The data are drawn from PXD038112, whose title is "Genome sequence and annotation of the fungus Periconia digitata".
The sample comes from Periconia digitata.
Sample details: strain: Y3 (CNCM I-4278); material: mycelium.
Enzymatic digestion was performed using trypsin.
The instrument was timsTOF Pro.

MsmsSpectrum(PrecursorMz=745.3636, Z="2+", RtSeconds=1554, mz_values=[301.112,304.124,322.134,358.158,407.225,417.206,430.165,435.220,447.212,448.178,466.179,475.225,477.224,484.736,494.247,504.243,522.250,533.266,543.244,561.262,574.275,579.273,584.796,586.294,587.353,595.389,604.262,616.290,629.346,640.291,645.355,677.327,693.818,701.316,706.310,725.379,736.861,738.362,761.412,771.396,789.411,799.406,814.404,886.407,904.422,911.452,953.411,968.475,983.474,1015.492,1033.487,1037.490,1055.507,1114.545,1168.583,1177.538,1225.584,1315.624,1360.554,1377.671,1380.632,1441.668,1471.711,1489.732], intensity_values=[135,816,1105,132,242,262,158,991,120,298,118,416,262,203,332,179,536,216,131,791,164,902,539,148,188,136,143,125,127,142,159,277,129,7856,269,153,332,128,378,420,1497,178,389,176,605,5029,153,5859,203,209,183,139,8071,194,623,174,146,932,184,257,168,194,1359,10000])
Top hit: SSFISGPIPEGNER
Posterior probability: 99%
Also possible: none
Mods: none | Formula: C64H100N18O23 | Theoretical neutral mass: 1488.7209 Da | Cleavages seen: 9 of 13 | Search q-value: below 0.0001 | Protein match: Uncharacterized protein (PDIGIT_LOCUS13406, A0A9W4UQ28) | Residues: 149-162 | Organism: Periconia digitata | Residues whose order the peaks leave open: S1-F3, G11-E13
Assigned peaks: y10 1055.507 | y6 701.316 | y9 968.475 | y8 911.452 | b8 789.411 | b3 322.134 | b4 435.220 | b13 1315.624 | b6 579.273 | b3-H2O 304.124 | b6-H2O 561.262 | y11 1168.583 | y11++ 584.796 | b5 522.250 | b8-H2O 771.396 | y4 475.225 | y7 814.404 | a8 761.412 | parent-NH3++ 736.861 | b4-H2O 417.206 | a4 407.225 | b10 1015.492 | y9++ 484.736 | b5-H2O 504.243 | y5 604.262 | y10-H2O 1037.490 | internal EGN 301.112